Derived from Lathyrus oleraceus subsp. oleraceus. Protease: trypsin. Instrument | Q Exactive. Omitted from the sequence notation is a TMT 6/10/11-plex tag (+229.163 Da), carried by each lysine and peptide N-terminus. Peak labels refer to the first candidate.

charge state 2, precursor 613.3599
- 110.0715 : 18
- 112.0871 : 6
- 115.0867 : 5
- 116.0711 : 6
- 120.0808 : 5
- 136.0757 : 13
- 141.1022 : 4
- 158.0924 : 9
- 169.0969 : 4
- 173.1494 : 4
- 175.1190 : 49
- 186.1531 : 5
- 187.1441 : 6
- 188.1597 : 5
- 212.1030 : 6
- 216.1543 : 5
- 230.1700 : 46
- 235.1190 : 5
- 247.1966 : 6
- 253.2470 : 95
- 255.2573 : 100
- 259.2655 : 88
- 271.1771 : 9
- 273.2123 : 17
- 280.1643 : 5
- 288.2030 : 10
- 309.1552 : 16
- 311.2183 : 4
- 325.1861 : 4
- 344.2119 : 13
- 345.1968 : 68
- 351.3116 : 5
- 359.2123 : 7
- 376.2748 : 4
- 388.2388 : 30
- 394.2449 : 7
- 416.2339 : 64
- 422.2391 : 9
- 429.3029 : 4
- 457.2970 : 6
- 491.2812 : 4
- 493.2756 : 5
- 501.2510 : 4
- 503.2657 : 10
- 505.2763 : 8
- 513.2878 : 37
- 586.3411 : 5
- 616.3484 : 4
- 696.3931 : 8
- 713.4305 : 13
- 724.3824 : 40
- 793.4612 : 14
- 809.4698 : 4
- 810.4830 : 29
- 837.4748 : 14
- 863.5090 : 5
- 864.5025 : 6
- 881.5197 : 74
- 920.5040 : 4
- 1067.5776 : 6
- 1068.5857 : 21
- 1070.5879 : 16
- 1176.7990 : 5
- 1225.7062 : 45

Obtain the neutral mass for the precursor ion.
By the relation M = (m/z − 1.00728) × 2, M is 1224.705 Da.

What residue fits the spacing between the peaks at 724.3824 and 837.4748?
Spacing 113.0924 -> leucine or isoleucine (L/I), residue mass 113.0841.

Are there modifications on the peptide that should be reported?
Modifications to report: none.

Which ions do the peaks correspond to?
| m/z | ion |
|---|---|
| 175.1190 | y1 |
| 288.2030 | y2 |
| 713.4305 | y6 |
| 810.4830 | y7 |
| 881.5197 | y8 |
| 345.1968 | b1 |
| 416.2339 | b2 |
| 513.2878 | b3 |
| 724.3824 | b5 |
| 837.4748 | b6 |
| 158.0924 | y1-NH3 |
| 271.1771 | y2-NH3 |
| 793.4612 | y7-NH3 |
| 863.5090 | y8-H2O |
| 920.5040 | b7-H2O |
| 388.2388 | a2 |
| 809.4698 | a6 |
| 1225.7062 | parent |
| 141.1022 | internal AP-CO |
| 169.0969 | internal AP |
| 212.1030 | internal PN |
| 309.1552 | internal PPN |
| 325.1861 | internal PNL |
| 422.2391 | internal PPNL |
| 112.0871 | imm R-NH3 |
| 230.1700 | cleaved tag |

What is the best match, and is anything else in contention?
DAPPNLTLR - 99%